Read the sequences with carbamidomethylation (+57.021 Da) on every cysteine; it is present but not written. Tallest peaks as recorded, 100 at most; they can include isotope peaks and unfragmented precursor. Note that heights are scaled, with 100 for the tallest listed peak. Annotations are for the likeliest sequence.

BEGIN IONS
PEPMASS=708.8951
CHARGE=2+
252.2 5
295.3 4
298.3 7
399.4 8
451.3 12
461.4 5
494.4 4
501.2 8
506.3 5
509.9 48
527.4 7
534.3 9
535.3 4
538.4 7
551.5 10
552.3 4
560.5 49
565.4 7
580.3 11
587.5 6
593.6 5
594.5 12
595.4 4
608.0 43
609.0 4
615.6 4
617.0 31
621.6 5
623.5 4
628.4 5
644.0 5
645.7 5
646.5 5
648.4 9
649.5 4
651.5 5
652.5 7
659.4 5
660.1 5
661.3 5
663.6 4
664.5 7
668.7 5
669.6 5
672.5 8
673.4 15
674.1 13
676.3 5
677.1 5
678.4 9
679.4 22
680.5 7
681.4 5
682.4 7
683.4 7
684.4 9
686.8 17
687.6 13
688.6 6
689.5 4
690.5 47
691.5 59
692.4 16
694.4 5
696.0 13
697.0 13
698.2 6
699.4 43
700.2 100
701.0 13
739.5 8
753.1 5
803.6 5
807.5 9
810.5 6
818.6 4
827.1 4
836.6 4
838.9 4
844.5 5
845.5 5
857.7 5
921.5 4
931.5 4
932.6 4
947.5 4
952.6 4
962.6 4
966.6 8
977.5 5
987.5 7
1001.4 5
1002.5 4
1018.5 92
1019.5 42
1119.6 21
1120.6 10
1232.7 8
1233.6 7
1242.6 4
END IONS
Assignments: b(3) = 298.3 | b(4) = 399.4 | y(3) = 451.3 | y(8)²⁺ = 509.9 | y(9)-H2O²⁺ = 551.5 | y(9)²⁺ = 560.5 | y(4) = 580.3 | y(10)-H2O²⁺ = 608.0 | y(10)²⁺ = 617.0 | y(5)-H2O = 661.3 | y(11)²⁺ = 673.4 | y(5) = 679.4 | y(5) M+1 = 680.5 | p-H2O²⁺ = 700.2 | y(6) = 807.5 | y(7) = 921.5 | b(9) = 966.6 | y(8) = 1018.5 | y(8) M+1 = 1019.5 | y(9) = 1119.6 | y(9) M+1 = 1120.6 | y(10) = 1232.7 | y(10) M+1 = 1233.6 | b(11) = 1242.6
Proposed peptide: AILTPNKVEFER
Conf.: near certain, 99%
Theoretical neutral mass: 1415.7773 Da
Mass error: -1.1 ppm
Matched intensity: 48%
Bonds covered: 10 of 11
Species: Magallana gigas
Neutral mass: 1415.776 Da
Order taken from the database: F10-E11

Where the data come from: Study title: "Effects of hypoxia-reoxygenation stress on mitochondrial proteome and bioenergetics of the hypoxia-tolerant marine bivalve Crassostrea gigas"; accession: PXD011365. The sample is from Magallana gigas. Sample details: material: gill mitochondria; extract: phosphoprotein-enriched mitochondrial proteins. Proteins were subjected to digestion with trypsin. MS2 resolution: low (0.5 m/z tolerance).